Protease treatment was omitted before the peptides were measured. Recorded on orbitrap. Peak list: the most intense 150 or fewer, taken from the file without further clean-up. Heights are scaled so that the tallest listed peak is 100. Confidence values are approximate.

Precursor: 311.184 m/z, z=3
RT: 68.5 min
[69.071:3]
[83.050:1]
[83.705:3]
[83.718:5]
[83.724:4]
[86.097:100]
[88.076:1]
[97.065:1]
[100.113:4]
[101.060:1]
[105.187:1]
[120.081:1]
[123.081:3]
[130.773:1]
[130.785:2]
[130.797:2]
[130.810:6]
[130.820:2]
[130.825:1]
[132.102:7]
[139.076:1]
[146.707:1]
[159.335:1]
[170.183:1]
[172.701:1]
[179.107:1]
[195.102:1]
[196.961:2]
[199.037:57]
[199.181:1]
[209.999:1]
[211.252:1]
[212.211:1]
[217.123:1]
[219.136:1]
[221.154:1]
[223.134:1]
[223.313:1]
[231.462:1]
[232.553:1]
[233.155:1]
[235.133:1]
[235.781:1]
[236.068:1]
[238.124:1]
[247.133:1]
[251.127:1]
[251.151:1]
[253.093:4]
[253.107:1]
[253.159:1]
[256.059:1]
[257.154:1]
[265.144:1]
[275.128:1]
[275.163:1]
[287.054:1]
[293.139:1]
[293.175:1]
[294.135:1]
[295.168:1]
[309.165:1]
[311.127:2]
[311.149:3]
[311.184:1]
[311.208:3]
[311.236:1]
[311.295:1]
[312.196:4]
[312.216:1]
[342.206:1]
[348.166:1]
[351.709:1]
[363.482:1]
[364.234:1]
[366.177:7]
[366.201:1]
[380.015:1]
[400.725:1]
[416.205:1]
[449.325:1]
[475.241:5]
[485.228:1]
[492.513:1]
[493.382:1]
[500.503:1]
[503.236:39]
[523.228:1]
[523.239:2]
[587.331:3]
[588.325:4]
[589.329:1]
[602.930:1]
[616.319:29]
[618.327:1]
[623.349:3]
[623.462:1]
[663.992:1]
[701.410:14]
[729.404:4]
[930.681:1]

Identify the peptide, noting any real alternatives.
- DHIHIIAL (confident, 99%)

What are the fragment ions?
132.102 is y1, 253.093 is b2, 366.177 is b3, 503.236 is b4, 616.319 is b5, 729.404 is b6, 400.725 is b7++, 348.166 is b3-H2O, 485.228 is b4-H2O, 475.241 is a4, 588.325 is a5, 701.410 is a6, 311.184 is precursor+++, 251.151 is int. HI, 364.234 is int. IHI, 86.097 is imm L/I, 589.329 is a5 M+1

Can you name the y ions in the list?
y1.

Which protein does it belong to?
Ubiquitin thioesterase OTUB1 (OTUB1, Q96FW1), residues 216 to 223.

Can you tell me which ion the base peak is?
The ion imm L/I accounts for m/z 86.097: the immonium ion of leucine or isoleucine.